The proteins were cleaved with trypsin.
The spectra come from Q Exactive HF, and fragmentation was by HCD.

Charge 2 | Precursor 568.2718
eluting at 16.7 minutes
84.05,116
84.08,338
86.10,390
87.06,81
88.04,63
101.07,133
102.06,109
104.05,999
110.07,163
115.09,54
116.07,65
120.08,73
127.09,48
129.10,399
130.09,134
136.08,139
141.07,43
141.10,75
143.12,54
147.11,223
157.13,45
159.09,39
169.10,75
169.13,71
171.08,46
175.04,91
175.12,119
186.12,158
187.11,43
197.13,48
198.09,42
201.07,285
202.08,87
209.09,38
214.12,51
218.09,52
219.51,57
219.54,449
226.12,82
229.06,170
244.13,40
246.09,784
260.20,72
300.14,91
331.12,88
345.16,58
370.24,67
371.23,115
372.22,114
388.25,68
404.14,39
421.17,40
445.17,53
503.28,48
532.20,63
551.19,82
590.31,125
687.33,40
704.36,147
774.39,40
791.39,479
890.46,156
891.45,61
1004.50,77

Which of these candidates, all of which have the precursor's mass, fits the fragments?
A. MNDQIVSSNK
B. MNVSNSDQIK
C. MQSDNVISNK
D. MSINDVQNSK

It's B: MNVSNSDQIK. Matches among the b and y ions: 4 for A, 11 for B, 2 for C and 2 for D.

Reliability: 99%
Peak identities:
immonium Q-17 84.05
immonium K-17 84.08
immonium L/I 86.10
immonium N 87.06
immonium D 88.04
immonium Q 101.07
immonium M 104.05
y1-18 129.10
y1-17 130.09
y1 147.11
int VS-18 169.10
int NV-28 186.12
int VS 187.11
int SN 202.08
int NV 214.12
a2 218.09
b2-17 229.06
b2 246.09
y2 260.20
int SDQ 331.12
b3 345.16
y3-18 370.24
y3-17 371.23
y3 388.25
int SNSD 404.14
int NSDQ 445.17
y4 503.28
y5 590.31
y6-17 687.33
y6 704.36
y7 791.39
y8 890.46
y9 1004.50